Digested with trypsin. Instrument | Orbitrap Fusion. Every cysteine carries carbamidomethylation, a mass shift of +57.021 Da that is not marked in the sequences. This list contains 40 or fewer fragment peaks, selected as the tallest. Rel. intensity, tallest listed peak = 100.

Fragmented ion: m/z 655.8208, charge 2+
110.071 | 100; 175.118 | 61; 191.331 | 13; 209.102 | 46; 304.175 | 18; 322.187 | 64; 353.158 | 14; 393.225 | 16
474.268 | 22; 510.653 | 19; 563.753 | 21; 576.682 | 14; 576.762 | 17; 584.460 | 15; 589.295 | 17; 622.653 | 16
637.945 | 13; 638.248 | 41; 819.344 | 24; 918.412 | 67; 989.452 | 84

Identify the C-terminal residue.
R = arginine.

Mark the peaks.
175.118 (y1), 474.268 (y4), 589.295 (y5), 819.344 (y7), 918.412 (y8), 989.452 (y9), 563.753 (y10 2+), 322.187 (b3), 393.225 (b4), 304.175 (b3-H2O), 209.102 (internal HA), 110.071 (H immonium)

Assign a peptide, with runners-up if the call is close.
ALHAVDDDLADR, probability 0.99

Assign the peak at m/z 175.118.
m/z 175.118: y1, the last residue (R), charge 1+.

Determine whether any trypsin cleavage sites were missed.
Missed cleavages: none.

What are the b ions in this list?
b3 and b4.